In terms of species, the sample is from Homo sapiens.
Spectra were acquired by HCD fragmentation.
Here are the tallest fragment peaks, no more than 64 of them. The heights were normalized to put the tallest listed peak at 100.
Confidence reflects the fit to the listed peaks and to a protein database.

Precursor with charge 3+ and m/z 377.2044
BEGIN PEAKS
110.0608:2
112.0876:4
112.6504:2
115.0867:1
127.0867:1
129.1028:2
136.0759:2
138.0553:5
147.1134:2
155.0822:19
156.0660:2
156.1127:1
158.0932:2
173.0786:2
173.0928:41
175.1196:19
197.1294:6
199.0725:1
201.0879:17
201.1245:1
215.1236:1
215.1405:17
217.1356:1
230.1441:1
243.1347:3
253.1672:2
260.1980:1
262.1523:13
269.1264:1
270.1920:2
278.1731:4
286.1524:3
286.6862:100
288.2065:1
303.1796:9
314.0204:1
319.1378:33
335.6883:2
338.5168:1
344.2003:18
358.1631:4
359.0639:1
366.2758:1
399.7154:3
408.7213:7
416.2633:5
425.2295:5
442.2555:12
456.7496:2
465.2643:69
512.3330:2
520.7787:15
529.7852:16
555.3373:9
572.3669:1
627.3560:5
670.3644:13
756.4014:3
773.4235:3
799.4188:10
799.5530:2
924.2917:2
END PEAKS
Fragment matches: 112.0876: imm(R-17) | 158.0932: y1-17 | 173.0928: a2 | 175.1196: y1 | 201.0879: b2 | 215.1405: int. EL-28 | 230.1441: y3^2 | 243.1347: int. EL | 270.1920: int. LR | 278.1731: y4-17^2 | 286.1524: y2-17 | 286.6862: y4^2 | 303.1796: y2 | 335.6883: y5-17^2 | 344.2003: y5^2 | 358.1631: int. LED | 399.7154: y6-18^2 | 408.7213: y6^2 | 442.2555: y3-17 | 456.7496: y7-17^2 | 465.2643: y7^2 | 520.7787: y8-18^2 | 529.7852: y8^2 | 555.3373: y4-17 | 572.3669: y4 | 670.3644: y5-17
Proposed sequence: AELEDLRQR [high, 85%] / none of these [very low, 15%]
Modifications: none; Molecular formula: C46H80N16O17; Measured neutral mass: 1128.591 Da